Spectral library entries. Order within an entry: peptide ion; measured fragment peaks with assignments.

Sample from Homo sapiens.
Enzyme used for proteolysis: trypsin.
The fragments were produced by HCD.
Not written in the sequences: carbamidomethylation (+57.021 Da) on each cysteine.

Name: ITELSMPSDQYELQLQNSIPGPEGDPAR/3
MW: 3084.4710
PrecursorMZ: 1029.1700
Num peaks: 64
120.0817 1
129.1031 4
136.0768 1 Imm-Y
175.1201 4 y(1)+
197.1308 4 b(2)-H2O+
215.1409 3 b(2)+
231.0996 3 internal TE
242.1511 4 internal LQ
272.1767 1
312.1325 3
326.1731 7 b(3)-H2O+
343.2115 31 y(3)+
344.1805 6 b(3)+
367.1383 3
371.1829 8 y(7)++
381.1797 2 internal PGPE
397.1973 3
413.2065 4
425.2178 2
428.1823 3 internal PSDQ
431.1638 2 internal MPSD
448.2204 29 y(9)++
457.2710 1 b(4)+
480.2252 2
515.2619 6 y(5)+
526.2310 7
537.3177 6
544.2433 8
553.2271 6 internal PGPEGD
562.2594 3
586.3149 2
591.2469 2 internal PSDQY
639.3239 3
657.3353 8 b(6)-H2O+
675.3431 5 b(6)+
720.2894 4 internal PSDQYE
741.3618 5 y(7)+
798.3771 7 y(8)+
833.3704 3
895.4340 100 y(9)+
958.4756 1
961.4362 7
966.9708 2
967.5102 3
975.4709 4
979.5117 3
997.4839 7
1008.5151 5 y(10)+
1070.5531 1
1074.5198 5
1095.5520 3 y(11)+
1127.5642 4
1202.5817 3
1206.5758 1
1209.5996 6 y(12)+
1210.5848 3
1337.6609 3 y(13)+
1341.6974 4
1369.7000 3
1385.6423 3
1403.6508 2
1450.7280 1 y(14)+
1454.7802 1
1455.7422 3
Confidence: 0.99

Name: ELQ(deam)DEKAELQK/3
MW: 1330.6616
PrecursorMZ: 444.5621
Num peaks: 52
129.0659 3
129.1023 12 y(1)-H2O+
130.0863 3 y(1)-NH3+
141.0658 2
147.1128 6 y(1)+
149.0449 7
167.0554 6
197.1284 36
215.1390 7 a(2)+
217.0819 1
223.0635 2
225.0428 3
225.1233 9 b(2)-H2O+
227.0661 2
240.1340 5
242.1499 2
243.1333 2 b(2)+
245.0766 3
257.1607 2 y(2)-H2O+
258.1445 4 y(2)-NH3+
275.1713 2 y(2)+
324.9854 2
341.0172 13
342.9973 2
350.2062 2 y(6)-NH3++
354.1661 1 b(3)-H2O+
358.7186 5 y(6)++
359.0282 100
388.2550 5 y(3)+
414.2343 11 y(7)-H2O++
423.2393 6 y(7)++
429.0882 16
469.1913 1 b(4)-H2O+
471.7492 1 y(8)-H2O++
472.2425 2 y(8)-NH3++
480.7532 16 y(8)++
484.2039 1
499.2862 2 y(4)-H2O+
517.2980 5 y(4)+
527.2625 3
536.2697 23 y(9)-H2O++
545.2747 14 y(9)++
555.2400 2
570.3231 1 y(5)-H2O+
571.3116 1 y(5)-NH3+
573.2496 1
588.3351 11 y(5)+
601.8157 2 y(10)++
684.2832 3
716.4277 3 y(6)+
797.3686 2 b(7)-H2O+
926.4246 1
Confidence: 0.99

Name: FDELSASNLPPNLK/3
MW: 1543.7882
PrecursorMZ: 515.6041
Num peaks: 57
101.0716 4
110.0721 2
120.0811 23 Imm-F
129.1023 15 y(1)-H2O+
130.0865 11 y(1)-NH3+
132.1017 3
136.0758 6
140.0542 3
143.1173 6
147.1129 18 y(1)+
155.1179 3
173.1285 36 internal LS-CO
185.1652 11
187.1434 3
189.1236 3
197.1278 5
200.1390 4 internal NL-CO
201.1225 13 internal LS
202.0808 9 internal SN
203.1385 4
212.1029 6 internal PN
215.1383 12 internal EL-CO
228.1346 5 internal NL
235.1067 5 a(2)+
243.1320 3 internal EL
245.0779 5 internal DE
246.6438 3
258.1085 3
258.1430 3
260.1953 5 y(2)+
263.1030 11 b(2)+
275.1729 4
280.1557 3
284.6759 15 y(5)++
309.1529 6 internal PPN
312.7286 3
325.1885 3 internal NLP
345.1025 4
374.2434 3 y(3)+
381.2094 4
392.1432 11 b(3)+
394.2434 4
422.2397 4 internal NLPP
430.2319 6
440.2513 14
471.2921 26 y(4)+
494.2969 4
495.3096 3
550.3342 6
568.3455 100 y(5)+
574.2536 3 b(5)-H2O+
592.2650 3 b(5)+
656.6764 3
663.2957 4 b(6)+
672.3446 10
673.3815 4
1522.6722 3
Confidence: 0.99